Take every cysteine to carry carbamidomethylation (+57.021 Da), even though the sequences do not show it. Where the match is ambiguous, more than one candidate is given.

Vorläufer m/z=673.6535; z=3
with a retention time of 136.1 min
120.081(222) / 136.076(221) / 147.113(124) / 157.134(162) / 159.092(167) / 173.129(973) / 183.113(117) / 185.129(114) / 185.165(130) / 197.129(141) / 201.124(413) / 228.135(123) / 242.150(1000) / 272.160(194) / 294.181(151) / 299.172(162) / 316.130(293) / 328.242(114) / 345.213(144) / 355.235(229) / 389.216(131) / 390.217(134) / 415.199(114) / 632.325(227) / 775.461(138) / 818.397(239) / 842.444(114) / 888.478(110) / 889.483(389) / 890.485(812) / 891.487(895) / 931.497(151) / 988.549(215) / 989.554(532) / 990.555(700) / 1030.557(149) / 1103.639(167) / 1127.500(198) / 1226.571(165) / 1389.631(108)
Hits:
1) SIALNMYVTSEHTYDFK	65%
2) SLALNMYVTSEHTYDFK	25%
Mass alone cannot separate the I and L versions.
Ions assigned under the best match:
120.081: imm. F
136.076: imm. Y
147.113: y1
173.129: a2
183.113: b2-H2O
201.124: b2
272.160: b3
294.181: y2
299.172: int(ALN)
1127.500: y9
1226.571: y10
1389.631: y11

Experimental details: Digestion of the proteins employed trypsin. The fragmentation method was HCD, and the measurements were made on Q Exactive.